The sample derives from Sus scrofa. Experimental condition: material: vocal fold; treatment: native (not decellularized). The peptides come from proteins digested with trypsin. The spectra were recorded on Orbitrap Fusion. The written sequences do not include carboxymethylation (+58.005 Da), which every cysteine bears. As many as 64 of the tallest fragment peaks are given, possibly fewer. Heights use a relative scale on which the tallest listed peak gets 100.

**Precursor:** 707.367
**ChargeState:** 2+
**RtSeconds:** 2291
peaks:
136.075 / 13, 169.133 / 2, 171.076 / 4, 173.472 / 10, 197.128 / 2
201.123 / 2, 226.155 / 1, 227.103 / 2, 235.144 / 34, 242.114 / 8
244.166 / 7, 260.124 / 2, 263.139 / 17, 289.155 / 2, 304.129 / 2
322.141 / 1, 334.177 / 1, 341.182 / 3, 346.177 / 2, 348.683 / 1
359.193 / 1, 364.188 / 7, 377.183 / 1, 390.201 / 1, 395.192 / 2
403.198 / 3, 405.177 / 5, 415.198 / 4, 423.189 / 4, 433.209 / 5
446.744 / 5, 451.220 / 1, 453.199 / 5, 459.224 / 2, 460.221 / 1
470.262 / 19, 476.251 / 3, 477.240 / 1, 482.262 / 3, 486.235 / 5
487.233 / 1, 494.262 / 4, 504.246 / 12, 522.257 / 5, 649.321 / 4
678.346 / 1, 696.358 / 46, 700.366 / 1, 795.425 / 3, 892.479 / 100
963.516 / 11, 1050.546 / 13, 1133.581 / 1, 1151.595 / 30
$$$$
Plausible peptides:
* YVTSAPVPEPEPK, probability 0.99
Formula: C65H100N14O21
Intensity explained: 87%
Cleavages seen: 8 of 12
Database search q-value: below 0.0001
Marked peaks: 244.17 -> y2 | 470.26 -> y4 | 696.36 -> y6 | 348.68 -> y6^2 | 795.43 -> y7 | 892.48 -> y8 | 446.74 -> y8^2 | 963.52 -> y9 | 482.26 -> y9^2 | 1050.55 -> y10 | 1151.60 -> y11 | 263.14 -> b2 | 364.19 -> b3 | 451.22 -> b4 | 522.26 -> b5 | 226.16 -> y2-H2O | 678.35 -> y6-H2O | 1133.58 -> y11-H2O | 346.18 -> b3-H2O | 433.21 -> b4-H2O | 504.25 -> b5-H2O | 700.37 -> b7-H2O | 235.14 -> a2 | 494.26 -> a5 | 169.13 -> internal PV-CO | 197.13 -> internal PV | 201.12 -> internal VT | 227.10 -> internal PE | 242.11 -> internal TSA-H2O | 260.12 -> internal TSA | 359.19 -> internal VTSA | 453.20 -> internal PEPE | 649.32 -> internal PVPEPE | 136.08 -> imm. Y